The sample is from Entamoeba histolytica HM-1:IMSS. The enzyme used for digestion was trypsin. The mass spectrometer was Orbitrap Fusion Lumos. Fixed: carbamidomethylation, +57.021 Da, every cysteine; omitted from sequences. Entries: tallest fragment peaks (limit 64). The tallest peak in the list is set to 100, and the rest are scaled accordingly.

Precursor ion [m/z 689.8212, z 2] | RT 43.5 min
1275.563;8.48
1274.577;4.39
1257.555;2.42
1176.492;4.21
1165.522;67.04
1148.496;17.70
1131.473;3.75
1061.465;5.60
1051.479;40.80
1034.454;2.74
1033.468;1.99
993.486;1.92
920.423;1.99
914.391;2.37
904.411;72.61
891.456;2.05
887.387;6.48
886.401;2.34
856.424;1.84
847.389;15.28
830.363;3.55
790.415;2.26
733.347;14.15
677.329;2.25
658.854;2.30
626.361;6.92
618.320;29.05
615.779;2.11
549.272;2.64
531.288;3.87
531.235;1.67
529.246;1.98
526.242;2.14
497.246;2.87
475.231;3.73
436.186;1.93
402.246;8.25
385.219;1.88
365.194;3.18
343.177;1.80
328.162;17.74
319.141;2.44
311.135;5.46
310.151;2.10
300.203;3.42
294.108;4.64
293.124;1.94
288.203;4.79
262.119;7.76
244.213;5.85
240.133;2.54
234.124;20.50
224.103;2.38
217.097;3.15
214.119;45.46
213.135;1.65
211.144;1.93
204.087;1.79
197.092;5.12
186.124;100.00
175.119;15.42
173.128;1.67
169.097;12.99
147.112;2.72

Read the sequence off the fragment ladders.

From precursor m/z 689.8212 and charge 2+, the neutral mass comes to 1377.628 Da.

Stepping through the y ions from the C-terminus, beginning from water plus a proton (19.018):
y1 175.119: +156.101 = R
y2 288.203: +113.084 = L/I
y3 402.246: +114.043 = N
y4 531.288: +129.042 = E
y5 618.320: +87.032 = S
y6 733.347: +115.027 = D
y7 847.389: +114.042 = N
y8 904.411: +57.022 = G
y9 1051.479: +147.068 = F
y10 1165.522: +114.043 = N
The gap from the last y ion to the whole peptide (MH+) is 213.11, which corresponds to a gap (could be G + R, or N + V, in either order)

b series, N-terminal end first, starting from the mass of a proton (1.007):
b2 214.119: +213.112 = a gap (could be G + R, or N + V, in either order)
b3 328.162: +114.043 = N
b4 475.231: +147.069 = F

What the steps support is {213.112}NFGNDSENLR; they leave the rest open. Any L could be I.

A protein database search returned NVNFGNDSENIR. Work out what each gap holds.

- NV: calculated 213.111, observed 213.112
The whole peptide comes to 1377.627 Da, against 1377.628 measured.

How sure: firm, 99%
Explained peaks: 175.119 is y1 | 186.124 is a2 | 197.092 is b2-NH3 | 214.119 is b2 | 234.124 is int NF-CO | 262.119 is int NF | 288.203 is y2 | 310.151 is b3-H2O | 311.135 is b3-NH3 | 319.141 is int NFG | 328.162 is b3 | 385.219 is y3-NH3 | 402.246 is y3 | 475.231 is b4 | 526.242 is y9++ | 531.288 is y4 | 618.320 is y5 | 733.347 is y6 | 830.363 is y7-NH3 | 847.389 is y7 | 886.401 is y8-H2O | 887.387 is y8-NH3 | 904.411 is y8 | 1033.468 is y9-H2O | 1034.454 is y9-NH3 | 1051.479 is y9 | 1148.496 is y10-NH3 | 1165.522 is y10